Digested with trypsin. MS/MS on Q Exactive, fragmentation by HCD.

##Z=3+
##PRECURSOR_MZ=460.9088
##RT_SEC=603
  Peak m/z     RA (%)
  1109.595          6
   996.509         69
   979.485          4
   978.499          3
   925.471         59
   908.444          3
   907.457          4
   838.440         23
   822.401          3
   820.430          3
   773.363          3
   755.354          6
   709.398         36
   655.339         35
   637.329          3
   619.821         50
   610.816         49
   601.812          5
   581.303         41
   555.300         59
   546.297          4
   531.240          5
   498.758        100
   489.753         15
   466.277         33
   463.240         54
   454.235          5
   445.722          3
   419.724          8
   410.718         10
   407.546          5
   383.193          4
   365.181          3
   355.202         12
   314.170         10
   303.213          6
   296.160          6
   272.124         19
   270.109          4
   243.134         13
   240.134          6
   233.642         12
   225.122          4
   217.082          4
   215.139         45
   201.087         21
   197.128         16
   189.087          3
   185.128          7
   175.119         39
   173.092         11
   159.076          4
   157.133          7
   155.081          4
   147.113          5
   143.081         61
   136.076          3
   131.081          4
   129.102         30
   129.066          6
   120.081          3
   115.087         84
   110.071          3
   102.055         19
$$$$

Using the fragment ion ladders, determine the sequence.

A neutral mass of 1379.705 Da follows from the precursor at m/z 460.9088 with charge 3+.

y series, read from the C-terminus, beginning at water plus a proton (19.018):
y1 175.119: +156.101 = R
y2 303.213: +128.094 = K
y3 466.277: +163.064 = Y
y4 581.303: +115.026 = D
y5 709.398: +128.095 = K
y6 838.440: +129.042 = E
y7 925.471: +87.031 = S
y8 996.509: +71.038 = A
y9 1109.595: +113.086 = L/I
What remains between the final y ion and the whole peptide (MH+)? 271.12 = a gap that could be D + R

b ions: N-terminus first, starting mass one proton (1.007):
b2 143.081: +142.074 = a mass that would fit A + A
b3 272.124: +129.043 = E

Result: <142.074>ELASEKDYKR, incomplete where a mass is shown. L is written for L/I.

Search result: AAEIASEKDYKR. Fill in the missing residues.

AA weighs 142.074, for the gap of 142.074.
The peptide's calculated mass is 1379.704 Da.

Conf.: high
Fragment annotation: 102.06 E immonium; 115.09 a2; 131.08 internal AS-CO; 136.08 Y immonium; 143.08 b2; 157.13 internal IA-CO; 159.08 internal AS; 173.09 internal AE-CO; 175.12 y1; 185.13 internal IA; 189.09 internal SE-CO; 201.09 internal AE; 215.14 internal EI-CO; 217.08 internal SE; 225.12 internal EI-H2O; 233.64 y3^2; 243.13 internal EI; 272.12 b3; 296.16 internal AEI-H2O; 303.21 y2; 314.17 internal AEI; 355.20 y5^2; 410.72 y6-H2O^2; 419.72 y6^2; 454.24 y7-H2O^2; 463.24 y7^2; 466.28 y3; 489.75 y8-H2O^2; 498.76 y8^2; 531.24 b10-NH3^2; 546.30 y9-H2O^2; 555.30 y9^2; 581.30 y4; 610.82 y10-H2O^2; 619.82 y10^2; 655.34 y11^2; 709.40 y5; 820.43 y6-H2O; 838.44 y6; 907.46 y7-H2O; 908.44 y7-NH3; 925.47 y7; 978.50 y8-H2O; 979.49 y8-NH3; 996.51 y8; 1109.60 y9